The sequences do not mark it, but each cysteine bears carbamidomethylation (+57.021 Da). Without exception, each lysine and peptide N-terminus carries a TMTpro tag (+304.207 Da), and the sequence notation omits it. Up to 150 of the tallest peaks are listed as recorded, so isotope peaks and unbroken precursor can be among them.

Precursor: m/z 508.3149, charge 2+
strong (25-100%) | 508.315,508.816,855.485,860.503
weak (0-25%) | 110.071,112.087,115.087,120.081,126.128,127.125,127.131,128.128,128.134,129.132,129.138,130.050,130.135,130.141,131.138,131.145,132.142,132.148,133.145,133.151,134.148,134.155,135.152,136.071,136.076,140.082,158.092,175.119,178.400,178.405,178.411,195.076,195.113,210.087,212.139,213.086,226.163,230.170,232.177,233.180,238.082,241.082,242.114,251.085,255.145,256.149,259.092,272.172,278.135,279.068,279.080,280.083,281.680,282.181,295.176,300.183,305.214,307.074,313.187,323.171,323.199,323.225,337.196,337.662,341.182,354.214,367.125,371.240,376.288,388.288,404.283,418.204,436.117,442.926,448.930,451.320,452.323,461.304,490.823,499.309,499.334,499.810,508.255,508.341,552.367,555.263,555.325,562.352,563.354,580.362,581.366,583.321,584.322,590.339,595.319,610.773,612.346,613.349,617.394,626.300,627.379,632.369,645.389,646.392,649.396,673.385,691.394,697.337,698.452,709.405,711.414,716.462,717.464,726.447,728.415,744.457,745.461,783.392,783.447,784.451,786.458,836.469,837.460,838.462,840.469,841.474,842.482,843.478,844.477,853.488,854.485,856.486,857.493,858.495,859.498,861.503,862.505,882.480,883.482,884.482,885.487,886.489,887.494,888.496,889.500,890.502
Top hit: VGPSVPR, 90%
Modifications: only the fixed ones | Elemental formula: C39[13C]7H79N11[15N]2O12 | Error: +0.6 ppm | Matched intensity: 54% | Backbone bonds with an ion: 5 of 6 | Protein match: Lysine-specific demethylase PHF2 (PHF2, O75151) | Species: Homo sapiens | Precursor neutral mass: 1014.615 Da | Order taken from the database: P3-S4
Annotated peaks:
immonium R-17: 112.09
reporter ion: 126.13
reporter ion: 127.13
reporter ion: 127.13
reporter ion: 128.13
reporter ion: 128.13
reporter ion: 129.13
reporter ion: 129.14
reporter ion: 130.14
reporter ion: 130.14
reporter ion: 131.14
reporter ion: 131.15
reporter ion: 132.14
reporter ion: 132.15
reporter ion: 133.15
reporter ion: 133.15
reporter ion: 134.15
reporter ion: 134.16
reporter ion: 135.15
y1-17: 158.09
y1: 175.12
y2-17: 255.15
y2-17+i: 256.15
y2: 272.17
intact tag: 305.21
y3-17: 354.21
y3: 371.24
a1: 376.29
b1: 404.28
b2: 461.30
precursor-18^2: 499.31
precursor-18^2+i: 499.81
precursor^2: 508.32
precursor^2+i: 508.82
y5: 555.33
y6-17: 595.32
y6: 612.35
y6+i: 613.35
a4: 617.39
b4-18: 627.38
b4: 645.39
b4+i: 646.39
a5: 716.46
a5+i: 717.46
b5-18: 726.45
b5: 744.46
b5+i: 745.46

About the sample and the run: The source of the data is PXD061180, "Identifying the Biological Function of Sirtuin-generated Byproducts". The sample was prepared from Homo sapiens. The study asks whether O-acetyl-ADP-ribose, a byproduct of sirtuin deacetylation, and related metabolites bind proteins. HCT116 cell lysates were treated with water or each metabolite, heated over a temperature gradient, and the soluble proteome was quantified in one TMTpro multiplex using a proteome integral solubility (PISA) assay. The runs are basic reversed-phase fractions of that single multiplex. Protease for the digest: trypsin. Mass spectrometer Orbitrap Fusion Lumos, fragmentation HCD.